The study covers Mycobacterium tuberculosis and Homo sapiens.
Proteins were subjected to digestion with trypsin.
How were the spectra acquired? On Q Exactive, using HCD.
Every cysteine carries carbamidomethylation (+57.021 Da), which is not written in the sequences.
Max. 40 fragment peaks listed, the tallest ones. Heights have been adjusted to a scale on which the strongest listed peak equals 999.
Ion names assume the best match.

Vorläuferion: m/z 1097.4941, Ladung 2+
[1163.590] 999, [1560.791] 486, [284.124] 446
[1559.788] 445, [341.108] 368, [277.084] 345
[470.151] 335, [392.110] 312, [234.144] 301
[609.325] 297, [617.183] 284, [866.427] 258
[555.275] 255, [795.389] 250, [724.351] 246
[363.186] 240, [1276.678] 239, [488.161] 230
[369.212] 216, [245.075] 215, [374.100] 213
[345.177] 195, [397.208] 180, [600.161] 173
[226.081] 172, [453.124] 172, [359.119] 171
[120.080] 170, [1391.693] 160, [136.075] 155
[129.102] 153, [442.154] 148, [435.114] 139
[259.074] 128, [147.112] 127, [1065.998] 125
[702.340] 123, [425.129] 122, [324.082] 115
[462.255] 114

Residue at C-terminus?
Lysine (K)

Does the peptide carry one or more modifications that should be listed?
Yes, as follows: oxidation on M5.

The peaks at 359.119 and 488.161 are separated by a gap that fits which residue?
Observed 129.042, residue mass 129.043, matched to glutamate (E).

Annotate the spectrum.
147.112 y1; 234.144 y2; 363.186 y3; 462.255 y4; 609.325 y5; 724.351 y6; 795.389 y7; 866.427 y8; 1163.590 y11; 1276.678 y12; 1391.693 y13; 1559.788 y15; 359.119 b3; 488.161 b4; 129.102 y1-H2O; 345.177 y3-H2O; 226.081 b2-H2O; 341.108 b3-H2O; 470.151 b4-H2O; 617.183 b5-H2O; 245.075 DE internal; 259.074 EM[+15.9949]-H2O internal; 277.084 EM[+15.9949] internal; 284.124 PAD internal; 369.212 PSLA internal; 374.100 DEM[+15.9949]-H2O internal; 392.110 DEM[+15.9949] internal; 397.208 PADL internal; 555.275 PSLAAD internal; 120.080 immonium F; 1560.791 y15 iso1

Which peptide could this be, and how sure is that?
ENDEM[+15.9949]PADLPSLAADFVESK
Confidence: 99%

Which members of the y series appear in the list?
y1, y2, y3, y4, y5, y6, y7, y8, y11, y12, y13 and y15.

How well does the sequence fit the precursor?
The expected m/z is 1097.4964, making the error -2.1 ppm.

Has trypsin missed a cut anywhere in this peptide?
Missed cleavages: none.

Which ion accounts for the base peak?
Peak at m/z 1163.590, assigned y11: the last 11 residues (PSLAADFVESK), charge 1+.